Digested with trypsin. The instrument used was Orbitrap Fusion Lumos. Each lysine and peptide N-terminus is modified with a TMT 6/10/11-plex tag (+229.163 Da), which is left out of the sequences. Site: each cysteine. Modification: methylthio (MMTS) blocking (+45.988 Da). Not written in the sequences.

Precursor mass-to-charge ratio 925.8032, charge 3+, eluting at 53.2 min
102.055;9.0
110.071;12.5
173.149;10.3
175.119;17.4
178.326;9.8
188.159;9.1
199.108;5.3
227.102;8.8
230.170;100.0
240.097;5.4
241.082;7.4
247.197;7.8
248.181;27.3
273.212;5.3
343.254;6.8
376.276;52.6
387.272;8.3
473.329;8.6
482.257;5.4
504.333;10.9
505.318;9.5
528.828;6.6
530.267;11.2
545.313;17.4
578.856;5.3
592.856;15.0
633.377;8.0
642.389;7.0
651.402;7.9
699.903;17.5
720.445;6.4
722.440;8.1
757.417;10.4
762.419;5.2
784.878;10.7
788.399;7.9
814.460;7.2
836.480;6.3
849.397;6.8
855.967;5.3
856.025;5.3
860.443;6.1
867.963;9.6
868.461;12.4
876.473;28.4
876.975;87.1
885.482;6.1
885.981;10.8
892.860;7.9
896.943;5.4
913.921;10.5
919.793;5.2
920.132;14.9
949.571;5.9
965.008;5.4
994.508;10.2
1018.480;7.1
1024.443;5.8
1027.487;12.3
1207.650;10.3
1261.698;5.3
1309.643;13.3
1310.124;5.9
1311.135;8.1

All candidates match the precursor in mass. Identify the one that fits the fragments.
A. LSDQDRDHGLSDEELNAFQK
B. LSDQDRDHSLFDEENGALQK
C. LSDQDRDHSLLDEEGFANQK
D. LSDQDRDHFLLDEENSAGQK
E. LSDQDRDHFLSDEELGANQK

Option A. b and y ions with a match: 16 for A, 7 for B, 8 for C, 7 for D and 7 for E.

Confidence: 99%
Matched peaks: 376.276: y(1), 504.333: y(2), 651.402: y(3), 722.440: y(4), 836.480: y(5), 949.571: y(6), 1207.650: y(8), 994.508: y(15) 2+, 343.254: b(1), 545.313: b(3), 788.399: b(5), 530.267: b(7) 2+, 784.878: b(12) 2+, 849.397: b(13) 2+, 913.921: b(14) 2+, 1027.487: b(16) 2+, 1018.480: b(16)-H2O 2+, 919.793: prec-H2O 3+, 920.132: prec-NH3 3+, 102.055: imm(E), 110.071: imm(H), 230.170: intact tag